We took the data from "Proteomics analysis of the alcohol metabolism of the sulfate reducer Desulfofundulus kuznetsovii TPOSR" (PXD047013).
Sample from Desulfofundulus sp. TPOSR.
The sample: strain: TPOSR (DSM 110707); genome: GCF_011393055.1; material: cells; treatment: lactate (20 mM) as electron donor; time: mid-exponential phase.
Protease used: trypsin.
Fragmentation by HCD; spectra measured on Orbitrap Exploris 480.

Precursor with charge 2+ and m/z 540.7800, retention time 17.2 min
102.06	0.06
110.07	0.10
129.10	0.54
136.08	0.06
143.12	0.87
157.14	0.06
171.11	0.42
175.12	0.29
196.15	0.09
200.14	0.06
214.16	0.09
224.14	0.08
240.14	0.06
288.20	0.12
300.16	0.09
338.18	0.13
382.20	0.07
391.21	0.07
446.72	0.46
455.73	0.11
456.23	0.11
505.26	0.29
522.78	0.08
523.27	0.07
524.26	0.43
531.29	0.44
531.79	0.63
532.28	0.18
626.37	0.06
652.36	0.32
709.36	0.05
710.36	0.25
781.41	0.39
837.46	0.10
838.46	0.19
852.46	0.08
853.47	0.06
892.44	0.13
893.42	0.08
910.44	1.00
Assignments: 175.12 is y(1); 338.18 is y(2); 524.26 is y(3); 652.36 is y(4); 781.41 is y(5); 391.21 is y(5)++; 910.44 is y(6); 455.73 is y(6)++; 505.26 is y(7)++; 171.11 is b(2); 300.16 is b(3); 382.20 is y(5)-H2O++; 892.44 is y(6)-H2O; 893.42 is y(6)-NH3; 446.72 is y(6)-H2O++; 143.12 is a(2); 102.06 is immonium E; 136.08 is immonium Y; 456.23 is y(6)++ isotope
Assignment: AVEEKWYR [very strong]
Chemical formula: C50H73N13O14; Mass error: +5.0 ppm; Matched intensity: 61%; Bond coverage: 7 of 7; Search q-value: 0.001; Observed mass: 1079.545 Da